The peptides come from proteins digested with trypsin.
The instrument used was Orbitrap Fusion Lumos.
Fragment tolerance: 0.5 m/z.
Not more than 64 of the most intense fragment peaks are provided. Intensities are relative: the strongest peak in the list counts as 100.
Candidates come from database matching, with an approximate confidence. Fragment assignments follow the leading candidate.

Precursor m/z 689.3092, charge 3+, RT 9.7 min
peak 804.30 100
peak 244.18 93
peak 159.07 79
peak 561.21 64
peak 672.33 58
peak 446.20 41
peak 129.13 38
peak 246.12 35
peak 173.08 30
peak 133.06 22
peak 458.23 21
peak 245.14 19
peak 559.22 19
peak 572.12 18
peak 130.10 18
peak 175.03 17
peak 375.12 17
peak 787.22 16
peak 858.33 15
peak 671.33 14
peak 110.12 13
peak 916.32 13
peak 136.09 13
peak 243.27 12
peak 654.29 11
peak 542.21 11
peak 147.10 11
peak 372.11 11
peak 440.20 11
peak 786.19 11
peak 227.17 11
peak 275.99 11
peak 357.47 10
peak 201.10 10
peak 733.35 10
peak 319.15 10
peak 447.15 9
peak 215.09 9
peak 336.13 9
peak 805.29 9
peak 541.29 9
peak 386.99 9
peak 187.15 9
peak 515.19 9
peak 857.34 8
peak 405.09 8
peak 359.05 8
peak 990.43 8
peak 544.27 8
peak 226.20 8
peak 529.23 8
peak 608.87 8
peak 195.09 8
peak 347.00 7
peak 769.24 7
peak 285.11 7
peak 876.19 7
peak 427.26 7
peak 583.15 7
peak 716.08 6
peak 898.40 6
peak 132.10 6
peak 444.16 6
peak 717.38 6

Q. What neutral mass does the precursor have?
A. Neutral mass = 3 × (m/z − 1.00728) = 2064.906 Da.

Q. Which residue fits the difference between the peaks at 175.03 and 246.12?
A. Difference 71.09, in line with alanine (A) (residue mass 71.04).

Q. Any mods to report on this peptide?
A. Yes. To report: carbamidomethylation on C9.

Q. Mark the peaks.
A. y1 +R = 175.03, y2 +A = 246.12, y3 +E = 375.12, y4 +A = 446.20, y5 +D = 561.21, y7 +DQ = 804.30, b2 +SL = 201.10, b4 +KE = 458.23, b5 +T = 559.22, b6 +I = 672.33, b8 +ED = 916.32, b4-H2O = 440.20, b5-H2O = 541.29, b5-NH3 = 542.21, b6-H2O = 654.29, b8-H2O = 898.40, a2 = 173.08, y8 or y16^2 = 990.43, imm W = 159.07, y4+i = 447.15, y7+i = 805.29

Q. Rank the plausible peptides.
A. SLKETIEDC[+57.0215]WDQDAEAR - 99%

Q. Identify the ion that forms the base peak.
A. Ion: y7. m/z: 804.30. Corresponds to the last 7 residues (DQDAEAR), charge 1+.